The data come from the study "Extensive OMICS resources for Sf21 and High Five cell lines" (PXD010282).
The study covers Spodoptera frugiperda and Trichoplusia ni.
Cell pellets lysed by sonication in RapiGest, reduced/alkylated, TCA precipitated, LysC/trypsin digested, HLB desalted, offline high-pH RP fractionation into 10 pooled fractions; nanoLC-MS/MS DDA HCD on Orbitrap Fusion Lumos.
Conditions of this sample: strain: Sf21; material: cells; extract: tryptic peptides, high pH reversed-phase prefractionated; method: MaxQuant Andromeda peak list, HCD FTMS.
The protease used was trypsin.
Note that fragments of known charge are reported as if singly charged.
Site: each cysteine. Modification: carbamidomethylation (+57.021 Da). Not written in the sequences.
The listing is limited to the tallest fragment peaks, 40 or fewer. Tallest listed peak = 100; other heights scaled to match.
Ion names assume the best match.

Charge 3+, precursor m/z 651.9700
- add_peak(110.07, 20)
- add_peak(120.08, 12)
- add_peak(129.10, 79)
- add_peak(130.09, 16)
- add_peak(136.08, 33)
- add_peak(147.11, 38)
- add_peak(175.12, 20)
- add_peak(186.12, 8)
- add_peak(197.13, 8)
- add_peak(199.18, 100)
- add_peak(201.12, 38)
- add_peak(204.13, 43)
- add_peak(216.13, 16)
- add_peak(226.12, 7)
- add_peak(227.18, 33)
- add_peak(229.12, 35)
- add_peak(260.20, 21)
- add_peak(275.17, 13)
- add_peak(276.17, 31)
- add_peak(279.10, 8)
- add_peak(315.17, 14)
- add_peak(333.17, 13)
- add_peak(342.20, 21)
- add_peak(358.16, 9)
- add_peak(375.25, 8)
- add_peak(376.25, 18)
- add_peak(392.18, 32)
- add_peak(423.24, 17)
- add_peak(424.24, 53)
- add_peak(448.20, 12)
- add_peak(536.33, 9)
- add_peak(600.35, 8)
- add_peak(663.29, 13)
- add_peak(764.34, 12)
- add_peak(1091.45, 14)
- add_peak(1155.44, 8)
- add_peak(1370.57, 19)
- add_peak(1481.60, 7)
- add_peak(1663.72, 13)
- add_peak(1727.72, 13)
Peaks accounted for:
199.18 a2
129.10 y1-H2O
204.13 y2
201.12 int LD-CO
147.11 y1
229.12 int LD
227.18 b2
342.20 b3
1370.57 y12
130.09 y1-NH3
216.13 int SK
315.17 y3-H2O
1091.45 y10-CH4SO
1727.72 y15
333.17 y3
663.29 y6
1663.72 y15-CH4SO
448.20 y4
764.34 y7
358.16 int DLE
186.12 y2-H2O
1155.44 y10
1481.60 y13-H2O
Ranking:
#1 LLDLESKDEM[Oxidation]TSQDEGK: 0.99
Mods: oxidation on M10 | Elemental formula: C79H132N20O35S | Calculated monoisotopic mass: 1952.8885 Da | Error: -0.2 ppm | Intensity explained: 64% | Bond coverage: 10 of 16 | Precursor neutral mass: 1952.888 Da | Residues the ladder does not order: L4-E5, S6-K7, D8-M10, S12-Q13